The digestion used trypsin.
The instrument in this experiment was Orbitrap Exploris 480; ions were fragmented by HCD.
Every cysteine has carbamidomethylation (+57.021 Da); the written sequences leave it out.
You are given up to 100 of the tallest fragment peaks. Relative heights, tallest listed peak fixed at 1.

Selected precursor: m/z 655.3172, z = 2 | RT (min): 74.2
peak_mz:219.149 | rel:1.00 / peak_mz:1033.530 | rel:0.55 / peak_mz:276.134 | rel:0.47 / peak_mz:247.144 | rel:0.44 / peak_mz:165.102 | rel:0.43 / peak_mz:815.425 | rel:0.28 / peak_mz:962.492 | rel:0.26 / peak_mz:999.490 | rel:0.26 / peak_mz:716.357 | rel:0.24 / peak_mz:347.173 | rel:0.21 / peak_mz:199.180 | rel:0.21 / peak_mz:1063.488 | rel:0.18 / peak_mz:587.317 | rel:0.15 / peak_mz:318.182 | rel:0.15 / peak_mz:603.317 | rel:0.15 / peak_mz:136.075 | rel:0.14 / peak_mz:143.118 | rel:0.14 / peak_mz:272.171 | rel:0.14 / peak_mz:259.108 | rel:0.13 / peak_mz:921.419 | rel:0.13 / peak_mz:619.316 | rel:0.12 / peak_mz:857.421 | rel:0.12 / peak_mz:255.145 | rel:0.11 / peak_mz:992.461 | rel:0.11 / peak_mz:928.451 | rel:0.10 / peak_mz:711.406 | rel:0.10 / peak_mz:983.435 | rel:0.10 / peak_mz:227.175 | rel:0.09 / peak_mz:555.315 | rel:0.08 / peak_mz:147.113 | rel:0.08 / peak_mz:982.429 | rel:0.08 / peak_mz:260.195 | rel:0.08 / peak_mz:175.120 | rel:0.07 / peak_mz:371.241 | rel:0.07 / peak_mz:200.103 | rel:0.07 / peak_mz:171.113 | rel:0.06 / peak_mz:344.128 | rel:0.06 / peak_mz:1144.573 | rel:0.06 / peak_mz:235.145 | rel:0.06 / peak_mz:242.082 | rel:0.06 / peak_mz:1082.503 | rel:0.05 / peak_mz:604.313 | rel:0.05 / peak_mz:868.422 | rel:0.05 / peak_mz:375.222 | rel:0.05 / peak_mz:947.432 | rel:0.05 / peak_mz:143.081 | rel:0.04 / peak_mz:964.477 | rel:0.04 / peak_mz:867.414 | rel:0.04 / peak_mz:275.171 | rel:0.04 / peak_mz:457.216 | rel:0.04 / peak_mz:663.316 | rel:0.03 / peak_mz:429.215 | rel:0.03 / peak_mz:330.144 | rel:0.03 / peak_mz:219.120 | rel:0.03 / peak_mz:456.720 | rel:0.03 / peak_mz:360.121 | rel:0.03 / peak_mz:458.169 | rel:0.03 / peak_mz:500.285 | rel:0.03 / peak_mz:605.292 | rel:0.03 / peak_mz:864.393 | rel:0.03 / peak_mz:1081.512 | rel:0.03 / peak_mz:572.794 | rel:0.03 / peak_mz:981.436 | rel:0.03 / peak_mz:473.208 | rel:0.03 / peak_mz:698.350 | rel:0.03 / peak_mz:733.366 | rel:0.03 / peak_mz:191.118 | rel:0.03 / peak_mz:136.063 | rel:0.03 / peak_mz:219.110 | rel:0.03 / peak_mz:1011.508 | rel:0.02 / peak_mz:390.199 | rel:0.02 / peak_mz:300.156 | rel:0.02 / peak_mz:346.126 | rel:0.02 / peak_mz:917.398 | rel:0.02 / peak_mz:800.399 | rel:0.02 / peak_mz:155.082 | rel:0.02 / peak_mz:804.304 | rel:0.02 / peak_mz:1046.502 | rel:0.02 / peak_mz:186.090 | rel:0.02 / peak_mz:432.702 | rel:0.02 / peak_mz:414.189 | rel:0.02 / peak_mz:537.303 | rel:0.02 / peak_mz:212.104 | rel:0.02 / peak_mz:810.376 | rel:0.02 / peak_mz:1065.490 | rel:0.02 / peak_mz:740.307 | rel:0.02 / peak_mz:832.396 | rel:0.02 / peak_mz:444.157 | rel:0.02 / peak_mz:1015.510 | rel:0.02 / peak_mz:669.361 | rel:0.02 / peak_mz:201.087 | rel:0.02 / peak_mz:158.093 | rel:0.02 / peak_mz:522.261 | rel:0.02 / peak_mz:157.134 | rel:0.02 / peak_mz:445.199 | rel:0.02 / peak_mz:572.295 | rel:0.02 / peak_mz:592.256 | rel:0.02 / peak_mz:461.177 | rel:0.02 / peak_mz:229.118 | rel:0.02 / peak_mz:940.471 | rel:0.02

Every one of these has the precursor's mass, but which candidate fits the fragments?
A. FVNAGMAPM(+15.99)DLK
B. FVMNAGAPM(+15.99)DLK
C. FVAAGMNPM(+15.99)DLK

Option C: FVAAGMNPM(+15.99)DLK. How many b and y ions match? 7 for A, 7 for B and 13 for C.

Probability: 0.95
Competing matches: FVAAGM(+15.99)NPMDLK (0.05)
Interpreted peaks, assuming the first: y_1 = 147.11, internal-AAG = 200.10, a_2 = 219.15, b_2 = 247.14, y_2 = 260.20, b_3 = 318.18, internal-PM(+15.99)D = 360.12, y_3 = 375.22, y_7++ = 432.70, internal-PM(+15.99)DL = 473.21, y_4 = 522.26, y_5-CH4SO = 555.32, y_5 = 619.32, y_6-CH4SO = 669.36, y_6 = 733.37, y_7-CH4SO = 800.40, y_8-CH4SO = 857.42, y_7 = 864.39, b_9-H2O = 917.40, y_8 = 921.42, y_9 = 992.46, y_10-CH4SO = 999.49, y_10 = 1063.49
Probable co-eluting peptide: FQAFVESEVPR (2+), giving y_1 = 175.12, y_2 = 272.17, b_2 = 276.13, b_3 = 347.17, y_3 = 371.24, y_4 = 500.29, y_5 = 587.32, y_6 = 716.36, y_7 = 815.43, y_8 = 962.49, y_9 = 1033.53